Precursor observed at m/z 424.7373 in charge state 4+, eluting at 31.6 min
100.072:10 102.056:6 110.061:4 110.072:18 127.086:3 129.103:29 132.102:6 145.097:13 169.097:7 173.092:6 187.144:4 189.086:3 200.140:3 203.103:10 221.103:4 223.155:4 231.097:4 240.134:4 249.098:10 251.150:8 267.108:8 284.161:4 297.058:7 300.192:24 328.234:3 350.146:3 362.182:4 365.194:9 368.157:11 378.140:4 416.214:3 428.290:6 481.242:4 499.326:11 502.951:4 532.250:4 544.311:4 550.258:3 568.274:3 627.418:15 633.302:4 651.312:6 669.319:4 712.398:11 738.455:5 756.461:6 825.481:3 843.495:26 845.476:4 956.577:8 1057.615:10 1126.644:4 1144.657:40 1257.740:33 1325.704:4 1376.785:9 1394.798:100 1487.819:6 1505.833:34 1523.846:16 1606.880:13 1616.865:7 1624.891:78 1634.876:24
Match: ATEHLSTLSEKAKPAL (confidence 99%)
Molecular formula: C74H126N20O25 | Explained intensity: 77% | Bonds covered: 14 of 15 | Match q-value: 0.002 | Species: Homo sapiens | Order not fixed by the main ion series: P14-A15
Peaks accounted for:
100.072 10 ?
102.056 6 imm E
110.061 4 ?
110.072 18 imm H
127.086 3 ?
129.103 29 ?
132.102 6 y1
145.097 13 a2
169.097 7 int. PA
173.092 6 b2
187.144 4 ?
189.086 3 int. ST
200.140 3 int. KA
203.103 10 int. TE-CO
221.103 4 ?
223.155 4 int. HL-CO
231.097 4 int. TE
240.134 4 ?
249.098 10 int. EH-H2O
251.150 8 int. HL
267.108 8 int. EH
284.161 4 ?
297.058 7 ?
300.192 24 y3
328.234 3 int. KAK
350.146 3 int. TEH-H2O
362.182 4 ?
365.194 9 ?
368.157 11 int. TEH
378.140 4 ?
416.214 3 int. SEKA
428.290 6 y4
481.242 4 int. TEHL
499.326 11 y5
502.951 4 ?
532.250 4 ?
544.311 4 ?
550.258 3 ?
568.274 3 ?
627.418 15 y6
633.302 4 ?
651.312 6 ?
669.319 4 ?
712.398 11 ?
738.455 5 y7-H2O
756.461 6 y7
825.481 3 y8-H2O
843.495 26 y8
845.476 4 ?
956.577 8 y9
1057.615 10 y10
1126.644 4 y11-H2O
1144.657 40 y11
1257.740 33 y12
1325.704 4 ?
1376.785 9 y13-H2O
1394.798 100 y13
1487.819 6 ?
1505.833 34 y14-H2O
1523.846 16 y14
1606.880 13 y15-H2O
1616.865 7 ?
1624.891 78 y15
1634.876 24 ?

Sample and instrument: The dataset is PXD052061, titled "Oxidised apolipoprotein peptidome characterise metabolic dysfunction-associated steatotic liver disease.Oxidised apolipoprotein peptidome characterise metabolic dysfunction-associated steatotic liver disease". The sample was prepared from Homo sapiens. No protease step here; the peptides were measured undigested. What were the spectra measured on? Q Exactive.